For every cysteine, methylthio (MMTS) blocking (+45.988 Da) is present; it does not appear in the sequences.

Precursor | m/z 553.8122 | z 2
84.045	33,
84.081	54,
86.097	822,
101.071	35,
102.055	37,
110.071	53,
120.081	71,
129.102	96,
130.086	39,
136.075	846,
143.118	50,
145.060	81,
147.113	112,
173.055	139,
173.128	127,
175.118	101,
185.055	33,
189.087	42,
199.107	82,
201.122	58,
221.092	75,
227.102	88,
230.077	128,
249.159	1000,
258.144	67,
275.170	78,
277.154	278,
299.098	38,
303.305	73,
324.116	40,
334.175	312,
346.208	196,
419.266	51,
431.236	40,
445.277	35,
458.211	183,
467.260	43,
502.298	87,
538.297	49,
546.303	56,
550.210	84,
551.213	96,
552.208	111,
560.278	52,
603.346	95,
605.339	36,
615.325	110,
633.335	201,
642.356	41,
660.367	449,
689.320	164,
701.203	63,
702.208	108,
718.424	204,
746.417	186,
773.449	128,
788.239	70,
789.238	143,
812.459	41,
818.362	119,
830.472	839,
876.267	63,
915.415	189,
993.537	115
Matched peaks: immonium Q-NH3 = 84.05 | immonium K-NH3 = 84.08 | immonium L/I = 86.10 | immonium Q = 101.07 | y1-H2O = 129.10 | y1-NH3 = 130.09 | immonium Y = 136.08 | y1 = 147.11 | internal-YG = 221.09 | a2 = 249.16 | y2-NH3 = 258.14 | y2 = 275.17 | b2 = 277.15 | b3 = 334.18 | y3 = 346.21 | y4 = 445.28 | y5 = 502.30 | y6 = 603.35 | y7-H2O = 642.36 | y7 = 660.37 | y8 = 773.45 | y9-H2O = 812.46 | y9 = 830.47 | y10 = 993.54
Putative peptide: LYGLGTGVAQK
Conf.: 99%
Elemental formula: C50H83N13O15
Theoretical neutral mass: 1105.6132 Da
Error: -3.0 ppm
Share of listed intensity explained: 62%
Neutral mass: 1105.610 Da
Order taken from the database: none

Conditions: Origin (species): Mus musculus. Protease: trypsin. Ions fragmented via HCD.